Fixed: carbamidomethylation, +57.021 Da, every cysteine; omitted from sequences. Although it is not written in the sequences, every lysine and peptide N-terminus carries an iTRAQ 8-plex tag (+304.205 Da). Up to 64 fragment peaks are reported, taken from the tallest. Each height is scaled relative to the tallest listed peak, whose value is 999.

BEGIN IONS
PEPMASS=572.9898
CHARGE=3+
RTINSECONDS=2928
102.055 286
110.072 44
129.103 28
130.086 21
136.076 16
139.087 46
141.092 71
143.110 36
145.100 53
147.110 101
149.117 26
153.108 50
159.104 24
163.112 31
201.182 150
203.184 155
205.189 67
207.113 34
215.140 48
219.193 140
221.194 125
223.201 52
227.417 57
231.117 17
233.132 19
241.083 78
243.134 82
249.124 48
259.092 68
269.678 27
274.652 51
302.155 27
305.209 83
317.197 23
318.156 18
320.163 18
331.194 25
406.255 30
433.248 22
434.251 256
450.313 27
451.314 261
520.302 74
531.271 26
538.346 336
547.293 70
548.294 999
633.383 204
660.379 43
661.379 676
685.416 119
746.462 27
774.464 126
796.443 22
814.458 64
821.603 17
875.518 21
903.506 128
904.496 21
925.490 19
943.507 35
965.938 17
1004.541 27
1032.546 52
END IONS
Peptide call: ENILEEFSK
Estimated probability: 99%
Modifications: only the fixed ones; Calculated mass: 1715.9555 Da; Mass error: -4.6 ppm; Bonds covered: 8 of 8; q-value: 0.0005; Measured neutral mass: 1715.948 Da
Annotated peaks: y1 (451.314) | y2 (538.346) | y2++ (269.678) | y3 (685.416) | y4 (814.458) | y5 (943.507) | b1 (434.251) | b2 (548.294) | b3 (661.379) | b4 (774.464) | b5 (903.506) | b6 (1032.546) | y4-H2O (796.443) | y5-H2O (925.490) | b2-NH3 (531.271) | a1 (406.255) | a2 (520.302) | a3 (633.383) | internal-LE-CO (215.140) | internal-EE-H2O (241.083) | internal-LE (243.134) | internal-EE (259.092) | immonium E (102.055) | cleaved tag (305.209)

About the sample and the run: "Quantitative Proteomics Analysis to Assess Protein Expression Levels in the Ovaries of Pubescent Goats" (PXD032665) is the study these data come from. The sample under study is from Capra hircus. Experimental condition: strain: Anhui white goat; material: ovary; itraq mix: prepubertal and pubertal ovaries. Cleaved with trypsin. Analysis was carried out on Q Exactive HF.